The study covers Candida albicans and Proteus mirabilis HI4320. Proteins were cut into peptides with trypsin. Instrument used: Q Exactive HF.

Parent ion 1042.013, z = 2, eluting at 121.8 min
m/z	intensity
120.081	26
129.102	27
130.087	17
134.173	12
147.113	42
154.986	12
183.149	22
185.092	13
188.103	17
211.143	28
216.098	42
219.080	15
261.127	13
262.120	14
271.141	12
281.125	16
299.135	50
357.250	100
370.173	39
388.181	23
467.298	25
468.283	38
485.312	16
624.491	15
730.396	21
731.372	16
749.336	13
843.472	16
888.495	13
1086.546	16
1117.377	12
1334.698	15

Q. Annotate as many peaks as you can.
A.
- 147.113: y1
- 357.250: y3
- 485.312: y4
- 730.396: y6
- 843.472: y7
- 1086.546: y9
- 1334.698: y11
- 216.098: b2
- 388.181: b4
- 749.336: b7
- 129.102: y1-H2O
- 130.087: y1-NH3
- 467.298: y4-H2O
- 468.283: y4-NH3
- 299.135: b3-H2O
- 370.173: b4-H2O
- 188.103: a2
- 183.149: int PI-CO
- 211.143: int PI
- 219.080: int AM(ox)
- 261.127: int M(ox)L
- 262.120: int FN
- 120.081: imm(F)

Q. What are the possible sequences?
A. NTTAM(ox)LTTFNEINMQPIK
Probability correct: 0.99

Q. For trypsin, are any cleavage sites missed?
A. Zero.

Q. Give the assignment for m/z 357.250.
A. What appears at m/z 357.250 is y3, namely the last 3 residues (PIK), charge 1+.